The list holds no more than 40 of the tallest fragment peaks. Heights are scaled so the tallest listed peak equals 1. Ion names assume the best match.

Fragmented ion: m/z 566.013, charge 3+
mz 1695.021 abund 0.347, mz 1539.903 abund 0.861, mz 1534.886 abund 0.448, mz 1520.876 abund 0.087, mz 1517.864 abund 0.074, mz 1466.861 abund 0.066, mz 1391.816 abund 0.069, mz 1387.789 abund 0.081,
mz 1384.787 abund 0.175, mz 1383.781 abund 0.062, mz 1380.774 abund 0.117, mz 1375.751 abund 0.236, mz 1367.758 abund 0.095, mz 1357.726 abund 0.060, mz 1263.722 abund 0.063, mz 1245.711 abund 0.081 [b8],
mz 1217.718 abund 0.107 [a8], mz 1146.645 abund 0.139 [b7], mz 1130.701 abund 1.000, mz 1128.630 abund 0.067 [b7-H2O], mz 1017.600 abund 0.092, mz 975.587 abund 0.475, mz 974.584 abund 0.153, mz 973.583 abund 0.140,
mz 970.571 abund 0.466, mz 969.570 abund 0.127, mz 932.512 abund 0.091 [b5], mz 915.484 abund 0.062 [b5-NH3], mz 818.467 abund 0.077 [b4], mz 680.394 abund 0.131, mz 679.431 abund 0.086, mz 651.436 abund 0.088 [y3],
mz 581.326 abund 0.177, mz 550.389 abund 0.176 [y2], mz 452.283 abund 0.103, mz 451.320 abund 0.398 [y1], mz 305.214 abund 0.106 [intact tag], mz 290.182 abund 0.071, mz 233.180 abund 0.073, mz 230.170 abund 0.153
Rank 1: [TMTpro]-DRLENLTVK[TMTpro], probability 0.99
Formula: C62[13C]14H132N16[15N]4O22
Matched intensity: 19%
Bonds covered: 5 of 8
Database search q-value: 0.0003
Observed mass: 1695.017 Da
Order not fixed by the main ion series: D1-E4

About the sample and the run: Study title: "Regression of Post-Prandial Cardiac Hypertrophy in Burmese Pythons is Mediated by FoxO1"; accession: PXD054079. Source species: Python bivittatus. Recorded for this sample: material: heart ventricle tissue; mixed: pooled feeding timepoints (TMT multiplex). The enzyme used for digestion was trypsin. For these measurements the instrument was Q Exactive HF-X. Where isotope peaks gave a fragment's charge, it was converted to its singly charged m/z.